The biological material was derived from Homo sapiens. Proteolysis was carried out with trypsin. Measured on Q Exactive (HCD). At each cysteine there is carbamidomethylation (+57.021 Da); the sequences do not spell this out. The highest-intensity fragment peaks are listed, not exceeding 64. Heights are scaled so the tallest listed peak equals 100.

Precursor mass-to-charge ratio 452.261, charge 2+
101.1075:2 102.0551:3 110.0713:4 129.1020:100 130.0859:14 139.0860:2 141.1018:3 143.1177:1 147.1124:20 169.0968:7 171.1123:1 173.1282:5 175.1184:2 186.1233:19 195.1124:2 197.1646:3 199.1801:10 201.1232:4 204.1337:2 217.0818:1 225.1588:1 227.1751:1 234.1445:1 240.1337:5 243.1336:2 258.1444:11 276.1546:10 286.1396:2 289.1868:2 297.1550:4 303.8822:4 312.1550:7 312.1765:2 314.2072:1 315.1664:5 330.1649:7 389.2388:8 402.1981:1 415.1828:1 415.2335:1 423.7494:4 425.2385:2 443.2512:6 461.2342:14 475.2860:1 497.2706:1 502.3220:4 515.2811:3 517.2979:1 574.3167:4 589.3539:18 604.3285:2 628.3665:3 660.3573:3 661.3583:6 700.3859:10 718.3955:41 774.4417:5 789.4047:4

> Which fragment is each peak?
imm. K 101.1075
imm. E 102.0551
y1-H2O 129.1020
y1-NH3 130.0859
y1 147.1124
b2-NH3 169.0968
internal SL-CO 173.1282
b2 186.1233
internal LL-CO 199.1801
internal SL 201.1232
internal ES 217.0818
internal LL 227.1751
internal LE 243.1336
b5++ 258.1444
y2 276.1546
b3-H2O 297.1550
internal ESL-H2O 312.1550
internal SLL 314.2072
b3 315.1664
internal ESL 330.1649
y3 389.2388
b4 402.1981
y7-NH3++ 415.2335
y7++ 423.7494
parent-H2O++ 443.2512
b5-H2O 497.2706
y4 502.3220
b5 515.2811
y5 589.3539
b6 628.3665
y6-H2O 700.3859
y6 718.3955

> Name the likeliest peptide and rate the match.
{"GKESLLEK": "99%"}

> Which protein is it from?
R3H and coiled-coil domain-containing protein 1 (R3HCC1, Q9Y3T6), residues 245 to 252.

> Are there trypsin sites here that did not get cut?
The chain stayed uncut after K2, which makes 1.

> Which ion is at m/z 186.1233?
m/z: 186.1233 | Ion: b2 | Description: the first 2 residues (GK), charge 1+

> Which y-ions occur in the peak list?
y1, y2, y3, y4, y5, y6 and y7.